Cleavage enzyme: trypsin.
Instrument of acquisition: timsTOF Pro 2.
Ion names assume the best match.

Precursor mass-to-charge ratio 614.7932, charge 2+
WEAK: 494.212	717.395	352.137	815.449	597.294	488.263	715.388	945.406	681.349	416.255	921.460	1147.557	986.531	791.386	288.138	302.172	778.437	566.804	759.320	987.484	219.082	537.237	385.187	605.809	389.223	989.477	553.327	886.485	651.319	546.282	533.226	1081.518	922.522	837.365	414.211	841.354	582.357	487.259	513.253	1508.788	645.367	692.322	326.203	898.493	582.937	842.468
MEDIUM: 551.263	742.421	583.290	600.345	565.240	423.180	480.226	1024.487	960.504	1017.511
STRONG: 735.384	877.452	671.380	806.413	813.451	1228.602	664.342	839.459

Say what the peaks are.
480.23: y4; 551.26: y5 +A; 664.34: y6 +L; 735.38: y7 +A; 806.41: y8 +A; 877.45: y9 +A; 1024.49: y10 +M[Oxidation]; 1081.52: y11 +G; 352.14: b3 +FGM[Oxidation]; 494.21: b5 +AA; 565.24: b6 +A; 600.35: y6-64; 742.42: y8-64; 1017.51: y11-64

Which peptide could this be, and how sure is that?
FGM[Oxidation]AAALAGTM[Oxidation]R (very strong, 99%)

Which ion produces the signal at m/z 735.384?
The identity of the m/z 735.384 peak is y7: the last 7 residues (ALAGTMR), charge 1+.

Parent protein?
Very long-chain specific acyl-CoA dehydrogenase, mitochondrial (ACADVL, P49748), residues 342 to 353.

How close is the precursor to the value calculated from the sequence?
Error -1.8 ppm vs. calculated m/z 614.7943.

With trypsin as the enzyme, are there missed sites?
The peptide contains none.